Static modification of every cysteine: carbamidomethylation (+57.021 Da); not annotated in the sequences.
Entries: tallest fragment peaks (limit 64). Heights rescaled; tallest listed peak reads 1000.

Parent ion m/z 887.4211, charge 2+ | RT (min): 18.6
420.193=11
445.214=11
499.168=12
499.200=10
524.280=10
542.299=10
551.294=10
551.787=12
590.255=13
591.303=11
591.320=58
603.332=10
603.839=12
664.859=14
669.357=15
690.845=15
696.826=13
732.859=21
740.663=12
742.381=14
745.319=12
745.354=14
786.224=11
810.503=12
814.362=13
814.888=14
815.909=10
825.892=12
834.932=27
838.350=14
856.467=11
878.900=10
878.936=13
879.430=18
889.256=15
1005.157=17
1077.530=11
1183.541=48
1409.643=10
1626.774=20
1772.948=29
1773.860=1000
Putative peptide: FYKEEEKNDPEFAK
Certainty: 90%
Monoisotopic mass: 1772.8257 Da; Intensity explained: 72%; Backbone bonds with an ion: 5 of 13; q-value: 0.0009; Taxon: Arabidopsis thaliana; Observed mass: 1772.828 Da; Residues whose order the peaks leave open: Y2-E5, E6-D9, P10-E11, F12-A13
Ions assigned: y5 = 591.320 | y9 = 1077.530 | y13 = 1626.774 | b9 = 1183.541 | b11 = 1409.643 | b13++ = 814.362 | p-NH3++ = 878.900 | p = 1773.860

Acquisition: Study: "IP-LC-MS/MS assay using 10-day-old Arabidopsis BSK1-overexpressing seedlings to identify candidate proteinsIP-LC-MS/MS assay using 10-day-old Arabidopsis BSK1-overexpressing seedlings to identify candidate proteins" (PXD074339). The sample analysed here came from Arabidopsis thaliana. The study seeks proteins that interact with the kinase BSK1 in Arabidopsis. The sample: material: seedlings; time: 10 days; extract: anti-GFP immunoprecipitation. Peptides were generated by digestion with trypsin. Spectra were acquired by CID fragmentation; the instrument was timsTOF Pro.